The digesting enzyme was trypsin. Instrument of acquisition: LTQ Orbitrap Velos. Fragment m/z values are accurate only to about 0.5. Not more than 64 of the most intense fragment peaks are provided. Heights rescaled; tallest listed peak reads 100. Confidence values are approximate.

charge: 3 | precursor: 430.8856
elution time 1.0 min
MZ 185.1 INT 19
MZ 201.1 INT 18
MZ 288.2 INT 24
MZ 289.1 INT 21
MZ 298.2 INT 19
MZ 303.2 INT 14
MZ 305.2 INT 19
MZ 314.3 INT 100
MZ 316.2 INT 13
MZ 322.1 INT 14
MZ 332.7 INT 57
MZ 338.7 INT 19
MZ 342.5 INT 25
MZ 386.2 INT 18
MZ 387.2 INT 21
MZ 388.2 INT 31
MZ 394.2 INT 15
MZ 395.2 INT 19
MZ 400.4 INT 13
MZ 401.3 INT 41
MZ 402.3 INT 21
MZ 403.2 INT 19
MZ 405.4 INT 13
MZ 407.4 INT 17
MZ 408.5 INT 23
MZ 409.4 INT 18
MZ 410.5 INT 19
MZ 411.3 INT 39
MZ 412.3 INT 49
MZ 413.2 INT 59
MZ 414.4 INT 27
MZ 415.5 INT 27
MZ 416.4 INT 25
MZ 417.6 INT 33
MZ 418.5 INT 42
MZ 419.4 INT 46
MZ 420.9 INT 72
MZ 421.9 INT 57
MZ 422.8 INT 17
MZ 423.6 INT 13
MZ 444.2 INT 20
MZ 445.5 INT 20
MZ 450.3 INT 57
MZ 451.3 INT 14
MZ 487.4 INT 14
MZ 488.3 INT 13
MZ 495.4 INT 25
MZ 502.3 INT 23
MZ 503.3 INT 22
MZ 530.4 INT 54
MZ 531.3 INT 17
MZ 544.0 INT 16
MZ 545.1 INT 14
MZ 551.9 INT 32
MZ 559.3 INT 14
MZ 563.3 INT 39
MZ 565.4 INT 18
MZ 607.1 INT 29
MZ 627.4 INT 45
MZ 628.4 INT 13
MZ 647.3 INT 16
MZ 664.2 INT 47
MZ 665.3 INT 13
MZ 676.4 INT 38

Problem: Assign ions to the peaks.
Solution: y2 +LR 288.2; y3 +L 401.3; y4 +E 530.4; y5 +P 627.4; y5^2 314.3; b2 +WE 316.2; b3 +Q 444.2; b5 +YG 664.2; b5^2 332.7; b8^2 +PEL 502.3; y4 iso1 531.3; y5 iso1 628.4; b5 iso1 665.3

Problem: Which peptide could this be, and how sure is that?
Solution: WEQYGPELLR (prob. 0.99)

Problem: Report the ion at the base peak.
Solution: The identity of the m/z 314.3 peak is y5^2: the last 5 residues (PELLR), charge 2+.